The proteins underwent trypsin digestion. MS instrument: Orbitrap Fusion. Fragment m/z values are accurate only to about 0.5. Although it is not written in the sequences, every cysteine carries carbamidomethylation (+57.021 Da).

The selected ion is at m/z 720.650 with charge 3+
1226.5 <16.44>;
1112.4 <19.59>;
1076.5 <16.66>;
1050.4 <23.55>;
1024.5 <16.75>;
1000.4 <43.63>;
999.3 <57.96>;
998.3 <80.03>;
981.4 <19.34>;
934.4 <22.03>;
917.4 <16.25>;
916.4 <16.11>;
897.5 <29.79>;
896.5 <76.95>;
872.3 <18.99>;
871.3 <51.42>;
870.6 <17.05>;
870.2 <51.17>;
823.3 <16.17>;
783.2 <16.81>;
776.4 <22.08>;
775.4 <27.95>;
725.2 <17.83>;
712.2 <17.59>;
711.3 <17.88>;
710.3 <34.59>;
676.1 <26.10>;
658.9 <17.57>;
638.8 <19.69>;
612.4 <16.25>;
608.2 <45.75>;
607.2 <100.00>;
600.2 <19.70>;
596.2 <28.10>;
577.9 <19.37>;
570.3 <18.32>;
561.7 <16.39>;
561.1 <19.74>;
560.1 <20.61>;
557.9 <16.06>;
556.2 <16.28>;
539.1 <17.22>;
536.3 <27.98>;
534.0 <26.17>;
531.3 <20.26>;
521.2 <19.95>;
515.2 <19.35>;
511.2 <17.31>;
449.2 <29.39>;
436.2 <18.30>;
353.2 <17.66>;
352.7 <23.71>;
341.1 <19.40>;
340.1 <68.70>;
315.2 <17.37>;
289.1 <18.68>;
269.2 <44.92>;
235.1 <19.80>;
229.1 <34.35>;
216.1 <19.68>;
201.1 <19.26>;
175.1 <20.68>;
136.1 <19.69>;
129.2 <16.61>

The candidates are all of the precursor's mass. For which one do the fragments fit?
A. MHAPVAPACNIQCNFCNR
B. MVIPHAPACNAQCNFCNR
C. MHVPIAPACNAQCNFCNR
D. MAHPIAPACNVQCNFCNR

A. b and y ions matched to peaks: 15 for A, 9 for B, 11 for C and 9 for D.

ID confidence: firm, 99%
Peak annotations: 607.2 b6, 998.3 y7, 340.1 b3, 999.3 y7 iso1, 870.2 y6, 608.2 b6 iso1, 710.3 y5, 449.2 y3, 596.2 y4, 536.3 b5, 775.4 b8, 352.7 b7(2+), 175.1 y1, 289.1 y2, 711.3 y5 iso1, 556.2 y8(2+), 917.4 b9-18